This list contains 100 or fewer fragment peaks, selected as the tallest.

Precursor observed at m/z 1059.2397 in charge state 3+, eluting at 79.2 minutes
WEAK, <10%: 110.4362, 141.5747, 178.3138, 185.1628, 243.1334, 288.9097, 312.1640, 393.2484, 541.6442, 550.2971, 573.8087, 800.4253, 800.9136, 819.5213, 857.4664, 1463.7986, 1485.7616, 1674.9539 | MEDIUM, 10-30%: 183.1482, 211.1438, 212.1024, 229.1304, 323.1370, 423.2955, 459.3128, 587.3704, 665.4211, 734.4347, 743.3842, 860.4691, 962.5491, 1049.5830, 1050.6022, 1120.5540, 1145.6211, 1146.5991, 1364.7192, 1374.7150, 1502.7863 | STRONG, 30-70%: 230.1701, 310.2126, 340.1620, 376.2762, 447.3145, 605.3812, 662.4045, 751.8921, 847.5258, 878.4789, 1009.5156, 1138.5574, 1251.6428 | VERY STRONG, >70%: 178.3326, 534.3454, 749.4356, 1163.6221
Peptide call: TK(+229.16)QFIDSNPNQPLVILEMESGASAK(+229.16) - secure, 99%
Mods: a TMT 6/10/11-plex tag on K2 and a TMT 6/10/11-plex tag on K25 | Formula: C134[13C]8H233N33[15N]2O44S | Share of listed intensity explained: 86% | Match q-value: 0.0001
Explained peaks:
| m/z | ion |
|---|---|
| 1163.6221 | b(8) |
| 749.4356 | y(6) |
| 534.3454 | y(3) |
| 662.4045 | y(5) |
| 1009.5156 | y(8) |
| 376.2762 | y(1) |
| 340.1620 | internal PNQ |
| 1251.6428 | y(10) |
| 878.4789 | y(7) |
| 447.3145 | y(2) |
| 1138.5574 | y(9) |
| 751.8921 | b(11)++ |
| 310.2126 | internal PLV |
| 605.3812 | y(4) |
| 847.5258 | b(5) |
| 230.1701 | intact tag |
| 1364.7192 | y(11) |
| 211.1438 | internal PL |
| 212.1024 | internal NP |
| 962.5491 | b(6) |
| 734.4347 | b(4) |
| 743.3842 | b(11)-NH3++ |
| 459.3128 | b(2) |
| 183.1482 | internal PL-CO |
| 1502.7863 | b(11) |
| 1146.5991 | b(8)-NH3 |
| 587.3704 | b(3) |
| 1145.6211 | b(8)-H2O |
| 1049.5830 | b(7) |
| 1374.7150 | b(10) |
| 1120.5540 | y(9)-H2O |
| 665.4211 | internal PLVILE |
| 423.2955 | internal PLVI |
| 860.4691 | y(7)-H2O |
| 800.4253 | b(12)++ |
| 243.1334 | internal LE |
| 550.2971 | internal PNQPL |
| 573.8087 | b(8)-NH3++ |
| 1485.7616 | b(11)-NH3 |
| 1463.7986 | y(12) |

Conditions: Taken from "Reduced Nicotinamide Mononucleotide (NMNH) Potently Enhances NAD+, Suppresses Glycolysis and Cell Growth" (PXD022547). Sample species: Homo sapiens. Sample conditions: material: cultured cells. The protease here was trypsin. Instrument = Orbitrap Fusion Lumos; fragmentation = HCD.